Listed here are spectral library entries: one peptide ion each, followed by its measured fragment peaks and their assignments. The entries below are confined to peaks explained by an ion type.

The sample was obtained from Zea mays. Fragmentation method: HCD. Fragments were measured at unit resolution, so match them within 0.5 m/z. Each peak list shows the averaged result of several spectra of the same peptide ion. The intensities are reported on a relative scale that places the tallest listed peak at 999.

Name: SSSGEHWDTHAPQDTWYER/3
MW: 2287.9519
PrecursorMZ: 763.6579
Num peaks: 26
147.06 72 a2
175.08 215 b2 or y1
467.26 89 y3
547.86 583 y8²⁺
562.76 252 b10²⁺
583.37 83 y9²⁺
585.39 116 b6
598.28 131 b11²⁺
702.53 116 y11²⁺
754.41 320 y5
755.46 133 y5 iso1
757.85 133 prec-H2O³⁺
869.50 276 y6
870.48 102 y6 iso1
886.36 220 b8
980.55 75 y7-NH3
987.42 163 b9
988.37 81 b9 iso1
997.48 204 y7
1094.57 999 y8
1095.54 478 y8 iso1
1124.45 99 b10
1165.55 180 y9
1166.61 97 y9 iso1
1195.59 132 b11
1196.51 82 b11 iso1
ID confidence: near certain, 99%

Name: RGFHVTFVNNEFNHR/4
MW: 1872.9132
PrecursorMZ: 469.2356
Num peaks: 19
175.15 498 y1
295.26 152 y2-NH3
299.27 200 b5²⁺
312.21 245 y2
333.31 320 a3
361.29 344 b3
414.25 240 b7-H2O²⁺
423.46 381 b7²⁺
426.32 477 y3
498.35 999 b4
499.33 326 b4 iso1
529.71 200 b9²⁺
573.37 595 y4
574.35 186 y4 iso1
597.46 182 b5
702.46 160 y5
845.54 159 b7
913.48 175 y7-NH3
930.50 187 y7
ID confidence: near certain, 99%

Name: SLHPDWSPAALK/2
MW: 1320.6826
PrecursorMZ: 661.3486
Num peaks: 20
147.14 250 y1
242.18 86 y2-H2O
260.14 97 y2
320.21 415 b3-H2O
331.31 67 y3
338.24 569 b3
492.97 156 y9²⁺
499.42 296 y5
500.45 68 y5 iso1
552.41 236 y10-H2O²⁺
561.47 227 y10²⁺
586.51 65 y6
772.53 211 y7
823.54 87 b7
887.55 73 y8
967.53 70 y9-NH3
984.62 999 y9
985.60 304 y9 iso1
991.56 80 b9
1062.56 193 b10
ID confidence: near certain, 99%

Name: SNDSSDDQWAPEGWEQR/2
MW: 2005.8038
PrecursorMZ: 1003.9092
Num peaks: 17
175.11 91 y1
299.24 47 b3-H2O
303.23 80 y2
317.19 48 b3
432.26 70 y3
675.40 167 y5
804.49 49 y6
884.44 75 y7-NH3
901.46 999 y7
902.46 299 y7 iso1
972.51 506 y8
973.55 134 y8 iso1
1106.52 60 b10
1158.58 249 y9
1286.73 66 y10
1516.78 56 y12
1603.85 48 y13
ID confidence: near certain, 99%